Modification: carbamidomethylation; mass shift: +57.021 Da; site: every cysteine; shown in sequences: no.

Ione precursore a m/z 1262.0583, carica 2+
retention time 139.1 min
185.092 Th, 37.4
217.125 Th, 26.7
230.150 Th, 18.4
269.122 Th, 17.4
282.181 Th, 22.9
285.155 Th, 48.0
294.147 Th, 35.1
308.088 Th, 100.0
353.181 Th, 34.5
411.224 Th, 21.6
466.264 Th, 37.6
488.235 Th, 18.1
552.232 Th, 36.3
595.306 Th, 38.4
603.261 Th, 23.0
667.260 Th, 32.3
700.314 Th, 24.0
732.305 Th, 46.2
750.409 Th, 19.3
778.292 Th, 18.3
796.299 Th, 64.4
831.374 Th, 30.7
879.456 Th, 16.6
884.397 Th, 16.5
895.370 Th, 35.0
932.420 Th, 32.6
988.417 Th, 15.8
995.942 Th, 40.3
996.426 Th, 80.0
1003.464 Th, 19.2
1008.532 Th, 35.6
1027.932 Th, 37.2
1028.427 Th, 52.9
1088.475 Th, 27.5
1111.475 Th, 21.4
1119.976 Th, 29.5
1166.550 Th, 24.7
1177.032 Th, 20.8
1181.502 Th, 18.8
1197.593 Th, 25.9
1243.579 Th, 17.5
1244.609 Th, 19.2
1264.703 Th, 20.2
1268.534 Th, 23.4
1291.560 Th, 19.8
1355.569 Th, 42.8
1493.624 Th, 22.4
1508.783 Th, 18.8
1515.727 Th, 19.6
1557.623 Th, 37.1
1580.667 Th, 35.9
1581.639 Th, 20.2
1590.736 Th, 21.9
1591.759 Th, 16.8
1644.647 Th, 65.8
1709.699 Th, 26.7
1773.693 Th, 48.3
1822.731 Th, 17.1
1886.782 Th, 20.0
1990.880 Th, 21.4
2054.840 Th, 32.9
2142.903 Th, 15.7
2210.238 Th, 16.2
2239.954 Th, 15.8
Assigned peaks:
294.15 y2
552.23 y4
667.26 y5
796.30 y6
895.37 y7
996.43 y8
1181.50 y10
1268.53 y11
1355.57 y12
1557.62 y14
1644.65 y15
1773.69 y16
1886.78 y17
2054.84 y19
1027.93 y19²⁺
1119.98 y21²⁺
285.16 b3
750.41 b8
879.46 b9
230.15 y2-CH4SO
488.24 y4-CH4SO
603.26 y5-CH4SO
732.31 y6-CH4SO
778.29 y6-H2O
831.37 y7-CH4SO
932.42 y8-CH4SO
1291.56 y12-CH4SO
1493.62 y14-CH4SO
1709.70 y16-CH4SO
1990.88 y19-CH4SO
995.94 y19-CH4SO²⁺
1111.48 y21-NH3²⁺
282.18 PAL internal
353.18 PSPA internal
411.22 PALE internal
466.26 PSPAL internal
595.31 PSPALE internal
1028.43 y19²⁺ 13C
Interpretation: GNLPSPALESSDSSNATVEDEEM(ox)K
Conf.: 99%
Calculated mass: 2522.0966 Da; Error: +2.1 ppm; Explained intensity: 66%; Bonds covered: 15 of 23; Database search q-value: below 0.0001; Protein match: Calcium/calmodulin-dependent protein kinase (CaM kinase) II beta 1 isoform X8 (camk2b1, A0AC58JJN5); Organism: Danio rerio; Precursor neutral mass: 2522.102 Da; Residues the ladder does not order: G1-L3, P4-S5, P6-A7, S11-D12, N15-A16, M23-K24

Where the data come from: Material from Danio rerio was analysed. Recorded for this sample: material: whole brain homogenate. Proteins were subjected to digestion with trypsin. Data acquired on Q Exactive.